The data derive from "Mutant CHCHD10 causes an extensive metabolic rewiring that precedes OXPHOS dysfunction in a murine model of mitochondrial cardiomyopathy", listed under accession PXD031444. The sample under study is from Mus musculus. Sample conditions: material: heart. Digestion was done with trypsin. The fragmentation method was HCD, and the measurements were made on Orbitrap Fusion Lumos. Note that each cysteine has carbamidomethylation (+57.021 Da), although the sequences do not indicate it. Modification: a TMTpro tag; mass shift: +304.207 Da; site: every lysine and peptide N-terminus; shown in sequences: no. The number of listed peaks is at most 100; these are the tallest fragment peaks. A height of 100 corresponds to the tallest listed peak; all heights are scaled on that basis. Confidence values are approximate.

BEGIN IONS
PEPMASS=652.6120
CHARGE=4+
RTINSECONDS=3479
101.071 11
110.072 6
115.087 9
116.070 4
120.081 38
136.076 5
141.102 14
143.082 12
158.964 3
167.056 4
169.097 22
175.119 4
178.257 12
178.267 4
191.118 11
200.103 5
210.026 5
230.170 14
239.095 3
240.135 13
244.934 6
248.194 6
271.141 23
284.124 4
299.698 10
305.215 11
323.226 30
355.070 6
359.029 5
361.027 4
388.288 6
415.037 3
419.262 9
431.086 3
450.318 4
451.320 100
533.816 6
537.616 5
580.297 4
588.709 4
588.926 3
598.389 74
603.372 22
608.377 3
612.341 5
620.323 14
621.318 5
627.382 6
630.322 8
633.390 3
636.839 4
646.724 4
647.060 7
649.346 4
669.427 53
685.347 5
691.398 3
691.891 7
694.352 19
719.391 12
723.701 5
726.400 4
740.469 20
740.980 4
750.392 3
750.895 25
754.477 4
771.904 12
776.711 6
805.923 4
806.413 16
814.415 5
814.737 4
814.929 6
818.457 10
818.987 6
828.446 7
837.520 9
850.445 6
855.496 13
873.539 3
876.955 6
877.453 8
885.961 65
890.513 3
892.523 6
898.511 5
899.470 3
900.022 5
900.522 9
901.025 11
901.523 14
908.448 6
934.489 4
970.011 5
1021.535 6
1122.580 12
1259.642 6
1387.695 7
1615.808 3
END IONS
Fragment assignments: y1 +K (451.320) | y2 +F (598.389) | y2++ (299.698) | y3 +A (669.427) | y4 +A (740.469) | y5 +P (837.520) | y5++ (419.262) | b12++ (691.891) | b13++ +C (771.904) | b14++ +L (828.446) | b15++ +D (885.961) | b16++ +P (934.489) | b17++ +A (970.011) | b15-H2O++ (876.955) | b15-NH3++ (877.453) | int. AA-CO (115.087) | int. PA-CO (141.102) | int. AA (143.082) | int. PA (169.097) | int. AQ (200.103) | int. PAA (240.135) | int. DPA (284.124) | imm Q (101.071) | imm H (110.072) | imm F (120.081) | whole tag (305.215)
Matches:
1. AAQIGAHTLSGACLDPAAFK, probability 90%
Calculated mass: 2606.4136 Da; Mass error: +2.0 ppm; Explained intensity: 50%; Bonds covered: 8 of 19; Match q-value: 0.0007; Protein: Electron transfer flavoprotein-ubiquinone oxidoreductase, mitochondrial (Etfdh, Q921G7); Protein positions: 105-124; Protein's organism: Mus musculus; Measured neutral mass: 2606.419 Da; Order taken from the database: A1-A12